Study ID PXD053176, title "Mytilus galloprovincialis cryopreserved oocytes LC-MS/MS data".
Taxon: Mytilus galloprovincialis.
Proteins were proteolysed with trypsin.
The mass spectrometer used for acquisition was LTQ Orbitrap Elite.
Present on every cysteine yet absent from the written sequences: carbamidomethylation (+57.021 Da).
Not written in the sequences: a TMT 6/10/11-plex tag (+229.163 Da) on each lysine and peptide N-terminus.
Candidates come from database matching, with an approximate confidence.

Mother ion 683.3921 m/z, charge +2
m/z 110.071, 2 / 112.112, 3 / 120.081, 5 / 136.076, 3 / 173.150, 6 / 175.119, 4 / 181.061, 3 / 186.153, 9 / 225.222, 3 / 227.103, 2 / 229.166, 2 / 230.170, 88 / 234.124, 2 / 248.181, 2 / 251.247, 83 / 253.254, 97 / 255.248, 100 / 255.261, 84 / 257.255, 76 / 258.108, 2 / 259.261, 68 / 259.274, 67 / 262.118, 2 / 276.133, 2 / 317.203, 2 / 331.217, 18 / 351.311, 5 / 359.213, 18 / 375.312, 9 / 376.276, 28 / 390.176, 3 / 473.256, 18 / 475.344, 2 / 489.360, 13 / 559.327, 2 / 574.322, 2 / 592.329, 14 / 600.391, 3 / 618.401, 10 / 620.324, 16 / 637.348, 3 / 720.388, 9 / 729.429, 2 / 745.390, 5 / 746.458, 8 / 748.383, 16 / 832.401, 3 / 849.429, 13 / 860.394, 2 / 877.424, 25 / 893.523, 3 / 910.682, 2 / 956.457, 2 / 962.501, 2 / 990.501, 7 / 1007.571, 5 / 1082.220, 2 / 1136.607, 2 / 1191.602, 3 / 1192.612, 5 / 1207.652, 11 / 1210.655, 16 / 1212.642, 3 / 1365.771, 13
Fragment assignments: imm(F) at 120.081, cleaved tag at 230.170, a1 at 331.217, b1 at 359.213, y1 at 376.276, NFQ internal at 390.176, b2 at 473.256, y2 at 489.360, a3 at 592.329, y3-H2O at 600.391, y3 at 618.401, b3 at 620.324, a4 at 720.388, y4-NH3 at 729.429, y4 at 746.458, b4 at 748.383, a5 at 849.429, b5-NH3 at 860.394, b5 at 877.424, y5 at 893.523, b6 at 990.501, y6 at 1007.571, precursor at 1365.771
Proposed sequence: ENFQEIK
Est. probability: 0.99
Modifications: only the fixed ones
Calculated monoisotopic mass: 1364.7706 Da
Precursor mass error: -0.7 ppm
Backbone bonds with an ion: 6 of 6
Protein match: E3 ubiquitin-protein ligase MARCH2 (MGAL_10B009462, A0A8B6F544)
Organism: Mytilus galloprovincialis